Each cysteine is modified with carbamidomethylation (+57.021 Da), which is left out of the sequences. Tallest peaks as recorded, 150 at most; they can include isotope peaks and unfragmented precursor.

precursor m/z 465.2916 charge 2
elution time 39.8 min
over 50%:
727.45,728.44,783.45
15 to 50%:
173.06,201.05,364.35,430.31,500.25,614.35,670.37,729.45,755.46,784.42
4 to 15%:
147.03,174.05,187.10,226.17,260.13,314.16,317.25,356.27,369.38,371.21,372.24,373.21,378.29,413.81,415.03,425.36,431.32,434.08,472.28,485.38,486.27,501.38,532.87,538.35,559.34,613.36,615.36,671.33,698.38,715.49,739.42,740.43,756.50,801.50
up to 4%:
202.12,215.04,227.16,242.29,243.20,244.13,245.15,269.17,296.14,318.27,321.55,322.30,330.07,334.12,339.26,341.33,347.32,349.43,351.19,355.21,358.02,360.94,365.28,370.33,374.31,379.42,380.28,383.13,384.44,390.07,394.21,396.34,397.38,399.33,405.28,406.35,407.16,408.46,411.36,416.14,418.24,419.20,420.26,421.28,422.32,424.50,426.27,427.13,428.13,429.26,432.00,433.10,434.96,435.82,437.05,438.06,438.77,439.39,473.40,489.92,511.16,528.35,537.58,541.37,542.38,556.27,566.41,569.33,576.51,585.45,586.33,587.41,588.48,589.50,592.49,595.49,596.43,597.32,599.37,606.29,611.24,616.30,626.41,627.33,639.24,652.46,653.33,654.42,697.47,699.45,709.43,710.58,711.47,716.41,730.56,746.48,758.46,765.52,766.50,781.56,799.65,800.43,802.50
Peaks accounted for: 147.03 (y1 +K), 260.13 (y2 +L), 317.25 (y3 +G), 430.31 (y4 +L), 559.34 (y5 +E), 715.49 (y6 +R), 215.04 (b2 +TI), 371.21 (b3 +R), 500.25 (b4 +E), 613.36 (b5 +L), 670.37 (b6 +G), 783.45 (b7 +L), 243.20 (y2-NH3), 697.47 (y6-H2O), 698.38 (y6-NH3), 653.33 (b6-NH3), 765.52 (b7-H2O), 187.10 (a2), 755.46 (a7), 431.32 (y4 iso1), 501.38 (b4 iso1), 671.33 (b6 iso1), 699.45 (y6-NH3 iso1), 716.41 (y6 iso1), 766.50 (b7-H2O iso1), 784.42 (b7 iso1)
Sequence: TIRELGLK
Probability: 99%
Mods: none
Monoisotopic mass: 928.5706 Da
Share of listed intensity explained: 31%
Measured neutral mass: 928.569 Da

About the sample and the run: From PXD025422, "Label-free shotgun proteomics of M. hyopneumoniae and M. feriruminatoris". The study covers Mesomycoplasma hyopneumoniae 232 and Mycoplasma feriruminatoris. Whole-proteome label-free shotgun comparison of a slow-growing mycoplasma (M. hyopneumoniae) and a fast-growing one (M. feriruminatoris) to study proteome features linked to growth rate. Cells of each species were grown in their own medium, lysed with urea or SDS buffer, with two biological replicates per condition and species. The peptides result from digestion with trypsin. Fragmentation: CID; instrument: LTQ Orbitrap Velos. Expect fragment mass errors of up to 0.5 m/z.